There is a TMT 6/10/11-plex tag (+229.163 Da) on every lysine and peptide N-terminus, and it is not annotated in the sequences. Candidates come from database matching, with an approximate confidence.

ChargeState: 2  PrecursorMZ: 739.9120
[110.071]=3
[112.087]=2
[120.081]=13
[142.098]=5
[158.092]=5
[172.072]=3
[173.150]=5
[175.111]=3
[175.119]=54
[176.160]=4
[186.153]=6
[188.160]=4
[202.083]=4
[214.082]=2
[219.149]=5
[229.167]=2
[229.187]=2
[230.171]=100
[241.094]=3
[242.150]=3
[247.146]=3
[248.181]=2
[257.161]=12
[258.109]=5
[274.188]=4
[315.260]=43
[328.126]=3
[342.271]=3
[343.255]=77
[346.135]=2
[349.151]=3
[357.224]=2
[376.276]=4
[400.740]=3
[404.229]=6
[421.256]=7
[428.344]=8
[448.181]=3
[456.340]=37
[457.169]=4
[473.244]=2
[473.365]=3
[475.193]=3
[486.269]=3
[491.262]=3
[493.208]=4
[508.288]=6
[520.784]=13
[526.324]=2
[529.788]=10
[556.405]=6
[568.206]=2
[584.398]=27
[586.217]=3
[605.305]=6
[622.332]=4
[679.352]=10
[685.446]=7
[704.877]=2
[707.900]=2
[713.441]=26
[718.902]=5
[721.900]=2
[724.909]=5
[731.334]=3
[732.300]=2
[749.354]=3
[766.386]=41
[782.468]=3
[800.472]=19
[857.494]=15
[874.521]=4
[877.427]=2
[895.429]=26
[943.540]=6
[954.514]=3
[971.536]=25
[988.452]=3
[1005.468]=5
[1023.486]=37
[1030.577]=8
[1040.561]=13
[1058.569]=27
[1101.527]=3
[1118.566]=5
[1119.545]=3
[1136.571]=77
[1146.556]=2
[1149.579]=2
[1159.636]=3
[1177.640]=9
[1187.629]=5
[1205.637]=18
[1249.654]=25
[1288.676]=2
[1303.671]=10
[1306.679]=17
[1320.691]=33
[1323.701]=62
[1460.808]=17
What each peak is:
112.087 imm. R-NH3
120.081 imm. F
158.092 y1-NH3
172.072 GN internal
175.119 y1
202.083 NS internal
219.149 FV-CO internal
230.171 tag ion
242.150 LQ internal
247.146 FV internal
257.161 y2-NH3
258.109 QE internal
274.188 y2
315.260 a1
343.255 b1
346.135 SGNS internal
349.151 NSF internal
404.229 y3-NH3
421.256 y3
428.344 a2
456.340 b2
491.262 y4-NH3
508.288 y4
556.405 a3
584.398 b3
605.305 y5-NH3
622.332 y5
679.352 y6
685.446 a4
713.441 b4
749.354 y7-NH3
766.386 y7
782.468 b5-H2O
800.472 b5
857.494 b6
895.429 y8
943.540 a7
954.514 b7-NH3
971.536 b7
1005.468 y9-H2O
1023.486 y9
1030.577 a8
1040.561 b8-H2O
1058.569 b8
1118.566 y10-H2O
1119.545 y10-NH3
1136.571 y10
1177.640 a9
1187.629 b9-H2O
1205.637 b9
Candidate peptides:
  LLQESGNSFVR, probability 99%
Mods: only the fixed ones
Elemental formula: C62[13C]4H108N17[15N]O20
Theoretical neutral mass: 1477.8092 Da
Precursor mass error: +0.2 ppm
Neutral mass: 1477.809 Da
Order not fixed by the main ion series: none

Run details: Biological source: Canis lupus familiaris. Conditions of this sample: strain: MDCK-II. The protein sample was treated with trypsin for digestion. Measured on Orbitrap Fusion Lumos.